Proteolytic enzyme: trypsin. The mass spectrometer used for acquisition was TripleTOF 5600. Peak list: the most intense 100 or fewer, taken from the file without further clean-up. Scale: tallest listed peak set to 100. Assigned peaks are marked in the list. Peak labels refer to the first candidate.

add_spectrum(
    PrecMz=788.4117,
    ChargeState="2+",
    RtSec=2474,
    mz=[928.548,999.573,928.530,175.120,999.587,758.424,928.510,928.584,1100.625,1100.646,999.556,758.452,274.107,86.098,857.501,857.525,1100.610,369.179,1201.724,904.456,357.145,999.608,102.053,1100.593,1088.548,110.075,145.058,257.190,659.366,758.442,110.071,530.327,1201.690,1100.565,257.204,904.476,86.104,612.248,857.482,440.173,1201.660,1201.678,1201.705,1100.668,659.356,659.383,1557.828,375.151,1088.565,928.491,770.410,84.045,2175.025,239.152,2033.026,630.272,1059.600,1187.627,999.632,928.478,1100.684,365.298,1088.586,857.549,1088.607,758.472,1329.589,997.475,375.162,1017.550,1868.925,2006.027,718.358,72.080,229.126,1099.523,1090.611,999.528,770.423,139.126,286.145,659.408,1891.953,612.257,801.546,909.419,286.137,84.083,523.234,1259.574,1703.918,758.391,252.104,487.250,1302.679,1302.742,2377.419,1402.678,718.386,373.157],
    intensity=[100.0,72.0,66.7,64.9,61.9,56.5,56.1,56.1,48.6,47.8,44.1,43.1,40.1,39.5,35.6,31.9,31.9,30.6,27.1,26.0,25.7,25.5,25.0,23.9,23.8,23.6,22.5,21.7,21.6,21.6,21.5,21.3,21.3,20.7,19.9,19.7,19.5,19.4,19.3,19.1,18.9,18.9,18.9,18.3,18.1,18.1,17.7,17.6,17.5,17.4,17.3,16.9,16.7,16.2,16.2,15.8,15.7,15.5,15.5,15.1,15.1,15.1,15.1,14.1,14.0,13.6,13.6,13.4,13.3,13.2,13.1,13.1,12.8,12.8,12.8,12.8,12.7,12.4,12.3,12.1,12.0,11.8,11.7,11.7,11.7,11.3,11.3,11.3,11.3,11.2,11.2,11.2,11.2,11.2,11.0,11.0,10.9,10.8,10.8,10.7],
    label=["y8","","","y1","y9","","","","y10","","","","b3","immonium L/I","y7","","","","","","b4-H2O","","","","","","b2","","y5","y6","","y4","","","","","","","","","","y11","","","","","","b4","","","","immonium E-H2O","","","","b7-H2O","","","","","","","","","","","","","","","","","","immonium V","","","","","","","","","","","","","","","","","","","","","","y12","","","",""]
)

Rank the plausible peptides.
SGETTTAAVVEELLR
Conf.: 99%
Lower-ranked matches: none

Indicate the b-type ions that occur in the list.
b2, b3 and b4.

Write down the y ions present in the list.
y1, y4, y5, y6, y7, y8, y9, y10, y11 and y12.

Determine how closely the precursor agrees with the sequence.
The expected m/z is 788.4149, making the error -4.0 ppm.